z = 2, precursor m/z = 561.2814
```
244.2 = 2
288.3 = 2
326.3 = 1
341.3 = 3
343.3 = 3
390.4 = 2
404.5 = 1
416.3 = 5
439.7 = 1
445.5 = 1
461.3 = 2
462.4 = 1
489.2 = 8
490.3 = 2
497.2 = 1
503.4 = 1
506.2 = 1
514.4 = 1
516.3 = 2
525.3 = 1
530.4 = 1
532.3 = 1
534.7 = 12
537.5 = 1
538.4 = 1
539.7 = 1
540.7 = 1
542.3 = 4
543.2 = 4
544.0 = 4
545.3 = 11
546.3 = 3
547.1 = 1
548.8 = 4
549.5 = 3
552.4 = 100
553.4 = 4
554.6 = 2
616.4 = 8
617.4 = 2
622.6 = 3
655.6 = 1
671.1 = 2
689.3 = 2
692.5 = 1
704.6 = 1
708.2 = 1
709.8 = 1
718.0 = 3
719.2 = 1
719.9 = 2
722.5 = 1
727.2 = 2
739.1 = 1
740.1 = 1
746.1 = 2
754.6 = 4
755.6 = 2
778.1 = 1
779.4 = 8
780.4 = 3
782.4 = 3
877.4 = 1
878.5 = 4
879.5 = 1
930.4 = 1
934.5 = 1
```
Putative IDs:
1. QDVYAEQLR (0.99)
Formula: C48H76N14O17
Mass error: -2.7 ppm
Explained intensity: 62%
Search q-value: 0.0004
Observed mass: 1120.548 Da
Peak assignments: b2 at 244.2, b3 at 343.3, y6²⁺ at 390.4, y3 at 416.3, b4-NH3 at 489.2, b4-NH3+i at 490.3, y4 at 545.3, y4+i at 546.3, prec-H2O²⁺ at 552.4, y5 at 616.4, y5+i at 617.4, b6-NH3 at 689.3, y6 at 779.4, y6+i at 780.4, y7 at 878.5, y7+i at 879.5

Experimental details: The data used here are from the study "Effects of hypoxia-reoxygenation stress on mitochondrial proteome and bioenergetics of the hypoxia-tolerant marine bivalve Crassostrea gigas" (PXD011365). The sample analysed here came from Magallana gigas. Conditions of this sample: material: gill mitochondria; extract: phosphoprotein-enriched mitochondrial proteins. Cleaved with trypsin. Fragment m/z values are accurate only to about 0.5.